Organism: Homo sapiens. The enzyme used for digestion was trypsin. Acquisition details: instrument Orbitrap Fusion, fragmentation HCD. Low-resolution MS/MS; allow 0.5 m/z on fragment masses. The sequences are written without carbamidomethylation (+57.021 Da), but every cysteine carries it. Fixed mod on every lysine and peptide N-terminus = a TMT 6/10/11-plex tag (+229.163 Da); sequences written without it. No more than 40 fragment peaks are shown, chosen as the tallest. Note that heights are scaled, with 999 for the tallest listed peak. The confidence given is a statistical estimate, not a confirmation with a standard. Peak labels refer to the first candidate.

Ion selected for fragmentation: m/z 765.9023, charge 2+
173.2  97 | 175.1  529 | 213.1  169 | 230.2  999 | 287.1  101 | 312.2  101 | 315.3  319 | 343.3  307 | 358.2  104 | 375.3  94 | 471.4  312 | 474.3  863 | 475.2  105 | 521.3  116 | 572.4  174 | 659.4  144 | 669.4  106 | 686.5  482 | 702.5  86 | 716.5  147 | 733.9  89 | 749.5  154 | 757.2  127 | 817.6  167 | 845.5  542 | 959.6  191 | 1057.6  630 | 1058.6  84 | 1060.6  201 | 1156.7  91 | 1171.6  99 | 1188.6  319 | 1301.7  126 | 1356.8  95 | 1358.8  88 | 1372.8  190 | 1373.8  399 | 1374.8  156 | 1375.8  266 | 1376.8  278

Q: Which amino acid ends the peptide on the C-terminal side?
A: It is arginine (R).

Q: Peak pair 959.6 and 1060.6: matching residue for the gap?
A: The residue mass of threonine (T) is 101.0, which matches the gap of 101.0.

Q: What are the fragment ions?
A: y1 (175.1), y2-NH3 (287.1), a1 (315.3), b1 (343.3), y3-NH3 (358.2), y3 (375.3), b2 (471.4), y4 (474.3), y4 M+1 (475.2), b3 or y5-NH3 (572.4), b4 (659.4), y6-NH3 (669.4), y6 (686.5), b5 (716.5), prec-H2O 2+ (757.2), a6 (817.6), b6 (845.5), y9 (959.6), b8 (1057.6), b8 M+1 (1058.6), y10 (1060.6), b9 (1156.7), y11-NH3 (1171.6), y11 (1188.6), b11 (1356.8)

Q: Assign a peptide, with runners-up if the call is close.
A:
1) IQTSGEPDVAER | confident

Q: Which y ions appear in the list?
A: y1, y3, y4, y6, y9, y10 and y11.

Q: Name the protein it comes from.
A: SHC SH2 domain-binding protein 1 (SHCBP1, Q8NEM2), residues 571 to 582.